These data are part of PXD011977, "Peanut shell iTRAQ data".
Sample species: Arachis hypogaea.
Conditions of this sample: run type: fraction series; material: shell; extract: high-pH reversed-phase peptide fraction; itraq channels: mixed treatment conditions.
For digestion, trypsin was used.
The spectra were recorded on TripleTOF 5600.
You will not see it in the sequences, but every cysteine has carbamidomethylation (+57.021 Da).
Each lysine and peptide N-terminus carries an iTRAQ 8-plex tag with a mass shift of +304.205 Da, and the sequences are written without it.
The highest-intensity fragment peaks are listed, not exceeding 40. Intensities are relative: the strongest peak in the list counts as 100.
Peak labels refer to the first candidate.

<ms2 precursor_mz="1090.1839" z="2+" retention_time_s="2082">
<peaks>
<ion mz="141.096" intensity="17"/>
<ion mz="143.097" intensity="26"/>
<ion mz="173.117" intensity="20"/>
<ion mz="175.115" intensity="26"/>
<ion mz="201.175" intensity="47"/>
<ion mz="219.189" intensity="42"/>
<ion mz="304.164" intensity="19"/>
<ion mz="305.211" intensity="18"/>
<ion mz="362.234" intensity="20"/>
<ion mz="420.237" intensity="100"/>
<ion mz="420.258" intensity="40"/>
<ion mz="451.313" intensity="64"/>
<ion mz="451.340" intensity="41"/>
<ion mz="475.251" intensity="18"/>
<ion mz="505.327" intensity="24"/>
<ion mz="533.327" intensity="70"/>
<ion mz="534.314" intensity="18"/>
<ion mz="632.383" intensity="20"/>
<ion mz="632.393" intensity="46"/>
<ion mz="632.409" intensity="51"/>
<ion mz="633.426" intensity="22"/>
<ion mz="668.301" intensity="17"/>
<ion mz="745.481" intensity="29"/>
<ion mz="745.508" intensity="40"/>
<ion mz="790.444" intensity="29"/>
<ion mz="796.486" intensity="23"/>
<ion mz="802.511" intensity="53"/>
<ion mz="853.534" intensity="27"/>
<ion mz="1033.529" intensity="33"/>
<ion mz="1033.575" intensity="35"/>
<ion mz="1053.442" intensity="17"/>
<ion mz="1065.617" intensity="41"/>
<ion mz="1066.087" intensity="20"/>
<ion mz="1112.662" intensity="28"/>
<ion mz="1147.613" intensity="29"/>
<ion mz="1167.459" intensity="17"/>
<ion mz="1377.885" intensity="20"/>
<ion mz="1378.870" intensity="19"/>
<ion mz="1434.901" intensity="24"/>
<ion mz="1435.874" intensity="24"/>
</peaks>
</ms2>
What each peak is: [(420.237, "b1"), (451.313, "y1"), (505.327, "a2"), (533.327, "b2"), (632.383, "y9-NH3++"), (632.393, "b3"), (745.481, "b4"), (802.511, "b5"), (853.534, "y5"), (1112.662, "b8")]
Top hit: DIVLGPNVTITSLTK (99%)
Modified residues: only the fixed ones
Elemental formula: C84[13C]14H171N23[15N]2O29
Theoretical neutral mass: 2178.3085 Da
Error: +20.5 ppm
Residues the ladder does not order: P6-V8, T9-I10, T11-T14